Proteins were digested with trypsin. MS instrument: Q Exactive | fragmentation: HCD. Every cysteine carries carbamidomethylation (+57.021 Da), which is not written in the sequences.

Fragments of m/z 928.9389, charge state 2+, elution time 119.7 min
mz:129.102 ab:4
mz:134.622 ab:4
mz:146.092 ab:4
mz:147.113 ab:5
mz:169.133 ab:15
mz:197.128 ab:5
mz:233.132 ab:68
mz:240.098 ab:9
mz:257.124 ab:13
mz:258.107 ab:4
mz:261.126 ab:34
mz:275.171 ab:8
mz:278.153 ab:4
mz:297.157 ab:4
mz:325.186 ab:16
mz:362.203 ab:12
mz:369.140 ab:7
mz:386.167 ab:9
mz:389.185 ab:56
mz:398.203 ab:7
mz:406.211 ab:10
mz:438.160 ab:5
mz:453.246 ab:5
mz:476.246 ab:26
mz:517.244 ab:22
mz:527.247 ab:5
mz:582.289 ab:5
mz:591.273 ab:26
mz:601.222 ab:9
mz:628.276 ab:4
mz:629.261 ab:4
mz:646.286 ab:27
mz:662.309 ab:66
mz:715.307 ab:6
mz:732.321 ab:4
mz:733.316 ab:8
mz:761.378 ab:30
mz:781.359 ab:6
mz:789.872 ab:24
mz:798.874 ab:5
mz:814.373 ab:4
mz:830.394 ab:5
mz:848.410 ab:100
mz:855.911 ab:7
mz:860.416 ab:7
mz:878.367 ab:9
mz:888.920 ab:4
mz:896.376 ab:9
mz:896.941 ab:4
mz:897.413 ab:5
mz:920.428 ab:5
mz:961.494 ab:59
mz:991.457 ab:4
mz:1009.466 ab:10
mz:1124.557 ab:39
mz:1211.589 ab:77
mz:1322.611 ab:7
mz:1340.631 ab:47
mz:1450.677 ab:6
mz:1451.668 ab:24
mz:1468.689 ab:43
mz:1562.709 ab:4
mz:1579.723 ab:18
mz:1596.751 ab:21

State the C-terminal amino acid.
K, lysine.

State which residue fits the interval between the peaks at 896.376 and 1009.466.
The interval measures 113.090 and matches leucine or isoleucine (L/I), residue mass 113.084.

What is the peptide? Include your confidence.
- M[Oxidation]IQQESYLSVADNSGAK	99%

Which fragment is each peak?
* 147.113 = y1
* 275.171 = y3
* 362.203 = y4
* 476.246 = y5
* 591.273 = y6
* 662.309 = y7
* 761.378 = y8
* 848.410 = y9
* 961.494 = y10
* 1124.557 = y11
* 1211.589 = y12
* 1340.631 = y13
* 1468.689 = y14
* 1596.751 = y15
* 798.874 = y15^2
* 261.126 = b2
* 389.185 = b3
* 517.244 = b4
* 646.286 = b5
* 733.316 = b6
* 896.376 = b7
* 1009.466 = b8
* 129.102 = y1-H2O
* 830.394 = y9-H2O
* 1322.611 = y13-H2O
* 1450.677 = y14-H2O
* 1451.668 = y14-NH3
* 1579.723 = y15-NH3
* 789.872 = y15-H2O^2
* 197.128 = b2-CH4SO
* 325.186 = b3-CH4SO
* 453.246 = b4-CH4SO
* 582.289 = b5-CH4SO
* 628.276 = b5-H2O
* 629.261 = b5-NH3
* 715.307 = b6-H2O
* 878.367 = b7-H2O
* 991.457 = b8-H2O
* 233.132 = a2
* 896.941 = p-CH4SO^2
* 920.428 = p-NH3^2
* 240.098 = int QE-H2O
* 257.124 = int QQ
* 258.107 = int QE
* 386.167 = int QQE

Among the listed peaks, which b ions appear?
b2, b3, b4, b5, b6, b7 and b8.

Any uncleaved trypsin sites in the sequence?
Count: 0.

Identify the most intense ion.
It is y9 at m/z 848.410: the last 9 residues (SVADNSGAK), charge 1+.

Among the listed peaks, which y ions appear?
y1, y3, y4, y5, y6, y7, y8, y9, y10, y11, y12, y13, y14 and y15.